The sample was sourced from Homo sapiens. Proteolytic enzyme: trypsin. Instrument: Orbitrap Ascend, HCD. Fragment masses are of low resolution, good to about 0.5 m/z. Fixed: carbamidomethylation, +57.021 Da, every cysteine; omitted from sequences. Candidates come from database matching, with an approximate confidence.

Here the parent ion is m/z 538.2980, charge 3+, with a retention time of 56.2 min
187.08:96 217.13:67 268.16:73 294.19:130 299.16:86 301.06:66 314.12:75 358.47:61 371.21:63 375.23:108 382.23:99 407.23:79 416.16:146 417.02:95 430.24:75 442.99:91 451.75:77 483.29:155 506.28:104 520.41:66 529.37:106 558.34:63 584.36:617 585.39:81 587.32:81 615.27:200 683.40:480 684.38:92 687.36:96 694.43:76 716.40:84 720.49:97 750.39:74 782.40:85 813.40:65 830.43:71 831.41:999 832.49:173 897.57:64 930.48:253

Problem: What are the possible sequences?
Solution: FR(+10.01)GPFTDVVTTNLK(+8.01), near certain

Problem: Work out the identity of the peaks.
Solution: 268.16 y2 | 382.23 y3 | 483.29 y4 | 584.36 y5 | 683.40 y6 | 782.40 y7 | 897.57 y8 | 314.12 b2 | 371.21 b3 | 615.27 b5 | 716.40 b6 | 831.41 b7 | 416.16 b7(2+) | 930.48 b8 | 813.40 b7-H2O | 407.23 b7-H2O(2+) | 506.28 b9-H2O(2+) | 587.32 a5 | 585.39 y5 13C | 684.38 y6 13C | 832.49 b7 13C